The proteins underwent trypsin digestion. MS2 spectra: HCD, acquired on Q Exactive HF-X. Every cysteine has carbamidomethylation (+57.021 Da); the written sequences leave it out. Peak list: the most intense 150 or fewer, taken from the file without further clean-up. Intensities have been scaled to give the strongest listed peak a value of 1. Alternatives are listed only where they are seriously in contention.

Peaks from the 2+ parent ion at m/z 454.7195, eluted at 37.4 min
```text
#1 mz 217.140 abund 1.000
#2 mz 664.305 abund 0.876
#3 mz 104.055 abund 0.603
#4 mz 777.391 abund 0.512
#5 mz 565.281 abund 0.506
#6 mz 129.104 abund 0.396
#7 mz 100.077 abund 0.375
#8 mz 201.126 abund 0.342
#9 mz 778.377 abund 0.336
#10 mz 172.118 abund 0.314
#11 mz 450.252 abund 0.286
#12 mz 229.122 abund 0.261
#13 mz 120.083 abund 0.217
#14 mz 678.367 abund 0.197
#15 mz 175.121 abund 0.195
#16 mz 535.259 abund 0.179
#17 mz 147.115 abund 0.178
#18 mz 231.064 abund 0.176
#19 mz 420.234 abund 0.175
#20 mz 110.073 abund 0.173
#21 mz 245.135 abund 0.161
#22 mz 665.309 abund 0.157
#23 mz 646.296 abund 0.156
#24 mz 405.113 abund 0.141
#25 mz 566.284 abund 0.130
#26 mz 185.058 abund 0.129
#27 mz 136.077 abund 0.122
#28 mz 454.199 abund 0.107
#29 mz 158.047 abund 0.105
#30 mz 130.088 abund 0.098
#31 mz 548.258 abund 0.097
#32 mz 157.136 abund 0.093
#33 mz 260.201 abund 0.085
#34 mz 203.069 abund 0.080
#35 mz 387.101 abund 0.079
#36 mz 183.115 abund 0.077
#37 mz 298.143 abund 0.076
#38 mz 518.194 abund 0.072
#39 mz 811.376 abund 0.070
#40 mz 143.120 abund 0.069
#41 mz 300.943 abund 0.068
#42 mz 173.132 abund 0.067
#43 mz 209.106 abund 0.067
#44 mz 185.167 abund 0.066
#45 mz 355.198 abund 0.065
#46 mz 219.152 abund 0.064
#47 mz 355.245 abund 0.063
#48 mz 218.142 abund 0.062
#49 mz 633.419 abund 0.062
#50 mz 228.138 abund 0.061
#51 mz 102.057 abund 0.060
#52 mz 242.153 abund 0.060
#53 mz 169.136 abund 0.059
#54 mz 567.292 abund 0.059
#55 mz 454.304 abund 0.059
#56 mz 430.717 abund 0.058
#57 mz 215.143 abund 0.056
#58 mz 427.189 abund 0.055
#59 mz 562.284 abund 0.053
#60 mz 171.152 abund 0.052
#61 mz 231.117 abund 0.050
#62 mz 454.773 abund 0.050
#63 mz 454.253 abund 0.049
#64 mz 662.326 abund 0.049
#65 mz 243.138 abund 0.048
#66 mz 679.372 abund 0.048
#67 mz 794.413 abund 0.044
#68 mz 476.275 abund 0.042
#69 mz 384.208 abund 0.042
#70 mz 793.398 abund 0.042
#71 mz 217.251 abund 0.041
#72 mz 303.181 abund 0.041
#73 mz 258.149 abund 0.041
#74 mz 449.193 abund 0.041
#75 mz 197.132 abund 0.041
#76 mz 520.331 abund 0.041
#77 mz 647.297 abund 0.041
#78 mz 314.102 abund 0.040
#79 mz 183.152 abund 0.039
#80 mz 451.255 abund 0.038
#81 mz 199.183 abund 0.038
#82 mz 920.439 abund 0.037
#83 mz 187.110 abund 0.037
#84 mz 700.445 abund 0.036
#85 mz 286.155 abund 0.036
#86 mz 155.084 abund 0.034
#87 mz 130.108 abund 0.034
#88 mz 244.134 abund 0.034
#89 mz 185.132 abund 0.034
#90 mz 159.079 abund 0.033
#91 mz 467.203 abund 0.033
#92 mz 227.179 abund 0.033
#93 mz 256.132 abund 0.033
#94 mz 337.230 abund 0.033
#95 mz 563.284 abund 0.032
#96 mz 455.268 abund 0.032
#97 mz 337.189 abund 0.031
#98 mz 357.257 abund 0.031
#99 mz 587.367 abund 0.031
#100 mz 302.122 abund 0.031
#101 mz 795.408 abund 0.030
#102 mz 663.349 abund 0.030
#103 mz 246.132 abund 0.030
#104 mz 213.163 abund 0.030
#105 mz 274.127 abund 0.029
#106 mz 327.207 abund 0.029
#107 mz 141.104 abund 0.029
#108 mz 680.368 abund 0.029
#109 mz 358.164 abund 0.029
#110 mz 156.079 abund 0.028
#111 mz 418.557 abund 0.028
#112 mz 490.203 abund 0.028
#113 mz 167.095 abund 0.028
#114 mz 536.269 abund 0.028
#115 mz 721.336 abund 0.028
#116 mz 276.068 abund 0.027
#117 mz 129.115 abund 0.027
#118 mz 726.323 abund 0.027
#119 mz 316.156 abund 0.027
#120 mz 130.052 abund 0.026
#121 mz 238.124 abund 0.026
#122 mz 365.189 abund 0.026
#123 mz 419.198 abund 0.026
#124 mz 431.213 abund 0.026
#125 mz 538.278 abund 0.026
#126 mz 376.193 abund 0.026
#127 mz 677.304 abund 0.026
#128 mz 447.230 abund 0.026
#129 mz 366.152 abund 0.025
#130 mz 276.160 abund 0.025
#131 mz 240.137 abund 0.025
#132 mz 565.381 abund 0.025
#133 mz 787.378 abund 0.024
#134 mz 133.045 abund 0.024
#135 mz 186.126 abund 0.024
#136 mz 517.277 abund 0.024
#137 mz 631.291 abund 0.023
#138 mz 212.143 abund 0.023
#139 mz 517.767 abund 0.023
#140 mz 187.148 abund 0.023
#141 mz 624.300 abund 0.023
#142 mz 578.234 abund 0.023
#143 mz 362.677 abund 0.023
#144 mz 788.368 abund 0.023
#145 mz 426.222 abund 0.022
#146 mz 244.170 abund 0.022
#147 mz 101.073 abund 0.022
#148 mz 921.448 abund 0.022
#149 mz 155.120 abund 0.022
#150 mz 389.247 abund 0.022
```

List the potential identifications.
MLEDCLK
How sure: 99%
Other possibilities: none close

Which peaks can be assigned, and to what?
102.057 imm(E), 104.055 imm(M), 129.104 y1-H2O+, 130.088 y1-NH3+, 133.045 imm(C(cam)), 147.115 y1+, 217.140 a2+, 218.142 a2+ M+1, 245.135 b2+, 260.201 y2+, 358.164 LED internal, 387.101 EDC-H2O internal, 405.113 EDC internal, 420.234 y3+, 535.259 y4+, 646.296 y5-H2O+, 647.297 y5-H2O+ M+1, 664.305 y5+, 665.309 y5+ M+1, 777.391 y6+

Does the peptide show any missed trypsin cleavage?
Zero missed sites.

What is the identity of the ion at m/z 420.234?
m/z 420.234 is identified as y3+, representing the last 3 residues (CLK), charge 1+.

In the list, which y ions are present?
y1, y2, y3, y4, y5 and y6.

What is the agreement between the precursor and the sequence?
The m/z calculates to 454.7144, so the error is +11.1 ppm.